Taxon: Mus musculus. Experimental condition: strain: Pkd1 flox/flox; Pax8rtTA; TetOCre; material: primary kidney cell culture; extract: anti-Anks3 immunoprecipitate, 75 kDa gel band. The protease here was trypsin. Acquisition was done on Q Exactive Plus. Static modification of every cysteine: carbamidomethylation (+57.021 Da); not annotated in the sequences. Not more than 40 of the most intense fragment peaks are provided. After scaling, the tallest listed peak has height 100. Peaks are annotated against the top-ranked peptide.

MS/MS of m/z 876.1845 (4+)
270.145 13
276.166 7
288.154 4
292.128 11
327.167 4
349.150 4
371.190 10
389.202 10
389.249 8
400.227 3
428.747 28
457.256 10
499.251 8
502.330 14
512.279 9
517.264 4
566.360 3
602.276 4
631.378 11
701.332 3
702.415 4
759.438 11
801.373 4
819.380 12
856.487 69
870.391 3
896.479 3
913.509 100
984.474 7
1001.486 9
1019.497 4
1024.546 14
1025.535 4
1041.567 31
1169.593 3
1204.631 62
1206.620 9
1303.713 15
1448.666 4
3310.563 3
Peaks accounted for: y2 276.17, y3 389.25, y4 502.33, y5 631.38, y6 702.42, y7 759.44, y8 856.49, y8++ 428.75, y9 913.51, y9++ 457.26, y10 1041.57, y11 1204.63, y12 1303.71, b3 288.15, b4 389.20, b5 517.26, b8 819.38, b10 1019.50, y9-NH3 896.48, y10-NH3 1024.55, y10-H2O++ 512.28, b3-H2O 270.15, b4-H2O 371.19, b5-H2O 499.25, b8-H2O 801.37, b10-H2O 1001.49, b15-H2O 1448.67, b34-NH3 3310.56, internal-YQ 292.13, internal-YQG 349.15
Candidates, best first:
1. SSLTQSNTSLGSDSTLSSTSGSLVYQGPGAELLTR	0.90
Modifications: none; Chemical formula: C145H241N41O59; Theoretical neutral mass: 3500.7118 Da; Error: -0.8 ppm; Explained intensity: 92%; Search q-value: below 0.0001; Observed mass: 3500.709 Da; Residues the ladder does not order: S1-L3, S6-T8, S9-L10, G11-L23, T34-R35